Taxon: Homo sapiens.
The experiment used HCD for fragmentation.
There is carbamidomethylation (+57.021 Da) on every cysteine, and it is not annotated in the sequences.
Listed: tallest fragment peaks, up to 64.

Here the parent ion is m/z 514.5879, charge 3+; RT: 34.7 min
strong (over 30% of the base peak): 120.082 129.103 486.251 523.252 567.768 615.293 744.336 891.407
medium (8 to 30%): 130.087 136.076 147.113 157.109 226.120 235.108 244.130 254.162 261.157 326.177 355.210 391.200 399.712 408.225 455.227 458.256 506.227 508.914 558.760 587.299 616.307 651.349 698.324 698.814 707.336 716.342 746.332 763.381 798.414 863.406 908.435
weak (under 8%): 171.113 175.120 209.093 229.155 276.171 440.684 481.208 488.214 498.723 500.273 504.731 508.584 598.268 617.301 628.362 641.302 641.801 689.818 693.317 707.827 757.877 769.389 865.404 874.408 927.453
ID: RPTMEEFKDFNK
Assignment confidence: firm, 99%
Formula: C68H104N18O21S
Error: +4.8 ppm
Backbone bonds with an ion: 10 of 11
Order taken from the database: R1-P2
Ions assigned:
120.082	immonium F
129.103	y_1-H2O
130.087	y_1-NH3
147.113	y_1
244.130	y_2-NH3
254.162	b_2
261.157	y_2
276.171	internal FK
326.177	y_5 2+
355.210	b_3
391.200	y_3-NH3
399.712	y_6 2+
408.225	y_3
455.227	y_7-H2O 2+
458.256	a_4
486.251	b_4
506.227	y_4-NH3
508.584	precursor-H2O 3+
508.914	precursor-NH3 3+
523.252	y_4
558.760	b_9-H2O 2+
567.768	b_9 2+
587.299	a_5
598.268	b_5-NH3
615.293	b_5
641.302	b_10 2+
641.801	b_10 2+ M+1
651.349	y_5
698.324	b_11 2+
716.342	a_6
744.336	b_6
798.414	y_6
863.406	a_7
891.407	b_7
927.453	y_7